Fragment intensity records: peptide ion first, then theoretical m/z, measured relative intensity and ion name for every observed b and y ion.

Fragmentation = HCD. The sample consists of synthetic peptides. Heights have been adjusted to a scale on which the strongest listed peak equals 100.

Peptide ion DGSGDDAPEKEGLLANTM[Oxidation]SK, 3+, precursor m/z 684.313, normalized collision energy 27
147.113 | 5 (y1+)
173.056 | 25 (b2+)
234.145 | 6 (y2+)
260.088 | 28 (b3+)
317.109 | 6 (b4+)
334.158 | 4 (y6++)
381.180 | 3 (y3+)
390.700 | 15 (y7++)
432.136 | 12 (b5+)
482.228 | 10 (y4+)
547.163 | 10 (b6+)
579.731 | 7 (b12++)
596.271 | 45 (y5+)
604.321 | 13 (y11++)
618.200 | 17 (b7+)
636.273 | 7 (b13++)
667.308 | 93 (y6+)
668.842 | 6 (y12++)
692.815 | 7 (b14++)
717.369 | 100 (y13++)
752.887 | 50 (y14++)
780.392 | 60 (y7+)
810.401 | 44 (y15++)
867.914 | 29 (y16++)
893.476 | 6 (y8+)
896.425 | 64 (y17++)
939.941 | 20 (y18++)
950.498 | 16 (y9+)
1079.540 | 6 (y10+)
1158.455 | 13 (b12+)
1271.539 | 15 (b13+)

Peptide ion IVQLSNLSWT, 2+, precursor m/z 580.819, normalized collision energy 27
120.066 | 97 (y1+)
213.160 | 64 (b2+)
306.145 | 100 (y2+)
341.218 | 92 (b3+)
393.177 | 11 (y3+)
454.302 | 25 (b4+)
506.261 | 7 (y4+)
541.334 | 18 (b5+)
655.377 | 28 (b6+)
768.461 | 52 (b7+)
855.493 | 37 (b8+)
1041.573 | 6 (b9+)

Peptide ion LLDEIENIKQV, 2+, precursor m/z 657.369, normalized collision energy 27
118.086 | 5 (y1+)
227.175 | 48 (b2+)
246.145 | 21 (y2+)
342.202 | 24 (b3+)
374.240 | 50 (y3+)
471.245 | 38 (b4+)
487.324 | 7 (y4+)
584.329 | 11 (b5+)
598.830 | 7 (b10++)
601.367 | 19 (y5+)
713.372 | 13 (b6+)
730.409 | 38 (y6+)
827.415 | 14 (b7+)
843.493 | 23 (y7+)
940.499 | 23 (b8+)
972.536 | 19 (y8+)
1068.594 | 3 (b9+)
1087.563 | 100 (y9+)
1196.652 | 5 (b10+)
1200.647 | 15 (y10+)

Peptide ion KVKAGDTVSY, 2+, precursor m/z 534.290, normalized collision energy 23
182.081 | 54 (y1+)
269.113 | 100 (y2+)
400.237 | 7 (b8++)
443.753 | 22 (b9++)
799.467 | 49 (b8+)
886.499 | 38 (b9+)

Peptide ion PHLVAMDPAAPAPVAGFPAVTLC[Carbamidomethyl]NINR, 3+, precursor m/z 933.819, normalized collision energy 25
175.119 | 1 (y1+)
235.119 | 2 (b2+)
289.162 | 2 (y2+)
348.203 | 1 (b3+)
431.218 | 1 (b8++)
447.271 | 1 (b4+)
466.737 | 3 (b9++)
502.255 | 2 (b10++)
516.289 | 5 (y4+)
518.309 | 1 (b5+)
550.781 | 5 (b11++)
579.308 | 44 (y10++)
586.300 | 11 (b12++)
634.826 | 9 (b13++)
649.349 | 5 (b6+)
652.843 | 8 (y11++)
676.320 | 9 (y5+)
684.361 | 11 (b14++)
716.872 | 2 (y13++)
719.879 | 13 (b15++)
748.390 | 28 (b16++)
764.376 | 14 (b7+)
789.404 | 6 (y6+)
814.932 | 27 (y15++)
821.924 | 16 (b17++)
861.429 | 6 (b8+)
890.451 | 20 (y7+)
898.977 | 18 (y17++)
905.969 | 2 (b19++)
932.466 | 8 (b9+)
934.496 | 51 (y18++)
989.520 | 10 (y8+)
1003.503 | 47 (b10+)
1018.541 | 3 (y20++)
1060.557 | 6 (y9+)
1157.609 | 100 (y10+)
1171.593 | 30 (b12+)
1304.678 | 7 (y11+)
1361.699 | 20 (y12+)
1367.714 | 4 (b14+)
1432.737 | 8 (y13+)
1495.773 | 4 (b16+)
1628.858 | 8 (y15+)
1642.841 | 15 (b17+)
1796.948 | 1 (y17+)

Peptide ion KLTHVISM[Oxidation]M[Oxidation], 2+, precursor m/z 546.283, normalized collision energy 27
166.053 | 94 (y1+)
242.186 | 8 (b2+)
313.089 | 43 (y2+)
343.234 | 9 (b3+)
346.726 | 2 (b6++)
390.242 | 3 (b7++)
400.121 | 100 (y3+)
463.760 | 23 (b8++)
480.293 | 25 (b4+)
513.205 | 36 (y4+)
579.361 | 58 (b5+)
612.273 | 14 (y5+)
692.445 | 99 (b6+)
749.332 | 16 (y6+)
779.477 | 27 (b7+)
850.380 | 18 (y7+)
926.513 | 35 (b8+)
963.464 | 10 (y8+)

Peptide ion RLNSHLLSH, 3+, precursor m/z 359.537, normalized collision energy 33
156.077 | 100 (y1+)
243.109 | 47 (y2+)
270.192 | 9 (b2+)
303.672 | 4 (y5++)
304.667 | 18 (b5++)
356.193 | 14 (y3+)
361.209 | 5 (b6++)
384.235 | 19 (b3+)
469.277 | 7 (y4+)
471.267 | 41 (b4+)
608.326 | 31 (b5+)
721.410 | 3 (b6+)